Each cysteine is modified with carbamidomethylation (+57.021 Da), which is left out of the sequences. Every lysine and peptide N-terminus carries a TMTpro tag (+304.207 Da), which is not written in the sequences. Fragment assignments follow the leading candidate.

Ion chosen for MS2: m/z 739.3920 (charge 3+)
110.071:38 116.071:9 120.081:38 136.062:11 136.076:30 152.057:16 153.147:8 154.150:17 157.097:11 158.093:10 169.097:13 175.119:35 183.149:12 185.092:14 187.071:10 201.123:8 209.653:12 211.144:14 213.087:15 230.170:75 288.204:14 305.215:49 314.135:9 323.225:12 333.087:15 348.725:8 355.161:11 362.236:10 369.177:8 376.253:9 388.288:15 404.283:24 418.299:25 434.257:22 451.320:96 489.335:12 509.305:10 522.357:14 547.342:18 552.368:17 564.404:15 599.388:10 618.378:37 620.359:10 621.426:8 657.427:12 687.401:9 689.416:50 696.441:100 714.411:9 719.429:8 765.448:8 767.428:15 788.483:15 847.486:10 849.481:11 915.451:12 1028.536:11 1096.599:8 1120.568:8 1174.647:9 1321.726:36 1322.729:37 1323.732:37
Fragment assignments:
mz,ion
175.119,y1 +R
599.388,y5
696.441,y6 +P
348.725,y6²⁺
1096.599,y10
434.257,b1 +E
547.342,b2 +L
618.378,b3 +A
689.416,b4 +A
788.483,b5 +V
1120.568,b8 +CGD
158.093,y1-NH3
314.135,internal-TDP
333.087,internal-CGD
305.215,whole tag
Proposed peptides:
1. ELAAVCGDPSTDPPLLTR (99%)
Mods: only the fixed ones | Calculated mass: 2215.1479 Da | Mass error: +2.8 ppm | Protein match: 5-taurinomethyluridine-[tRNA] synthase subunit GTPB3, mitochondrial (GTPBP3, Q969Y2) | Observed mass: 2215.154 Da

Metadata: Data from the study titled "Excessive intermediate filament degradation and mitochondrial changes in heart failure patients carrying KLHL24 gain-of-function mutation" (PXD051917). Organism of origin: Homo sapiens. Protease for the digest: trypsin. Instrument: Orbitrap Exploris 480; fragmentation: HCD.